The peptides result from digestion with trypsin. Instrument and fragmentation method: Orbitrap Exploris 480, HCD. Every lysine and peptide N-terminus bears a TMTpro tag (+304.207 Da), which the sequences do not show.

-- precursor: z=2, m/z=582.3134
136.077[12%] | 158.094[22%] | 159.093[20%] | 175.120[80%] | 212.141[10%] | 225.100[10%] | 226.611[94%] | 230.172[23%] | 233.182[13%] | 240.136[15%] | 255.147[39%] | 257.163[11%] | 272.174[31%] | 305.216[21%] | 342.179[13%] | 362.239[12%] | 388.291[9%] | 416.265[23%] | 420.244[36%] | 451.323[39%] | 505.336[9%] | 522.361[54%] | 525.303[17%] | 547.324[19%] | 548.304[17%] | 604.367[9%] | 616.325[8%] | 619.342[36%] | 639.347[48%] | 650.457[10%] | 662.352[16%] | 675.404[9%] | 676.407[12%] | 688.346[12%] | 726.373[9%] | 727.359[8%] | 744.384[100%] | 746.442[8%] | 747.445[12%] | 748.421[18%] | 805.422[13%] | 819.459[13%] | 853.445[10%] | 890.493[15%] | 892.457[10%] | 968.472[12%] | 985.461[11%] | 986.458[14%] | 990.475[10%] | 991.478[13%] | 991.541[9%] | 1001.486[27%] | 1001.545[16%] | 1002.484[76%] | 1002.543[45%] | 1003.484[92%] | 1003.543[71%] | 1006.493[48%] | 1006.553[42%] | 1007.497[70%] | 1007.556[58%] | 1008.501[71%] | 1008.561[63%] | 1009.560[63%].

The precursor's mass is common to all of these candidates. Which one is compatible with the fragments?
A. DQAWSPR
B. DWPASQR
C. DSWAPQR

Which one? A, DQAWSPR.

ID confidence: confident, 99%
Fragment ions: y1-NH3 at 158.094, imm(W) at 159.093, y1 at 175.120, y2-NH3 at 255.147, y2 at 272.174, whole tag at 305.216, y3-NH3 at 342.179, b1 at 420.244, b2 at 548.304, y5 at 616.325, b3 at 619.342, y6-H2O at 726.373, y6-NH3 at 727.359, y6 at 744.384, b4 at 805.422, b5 at 892.457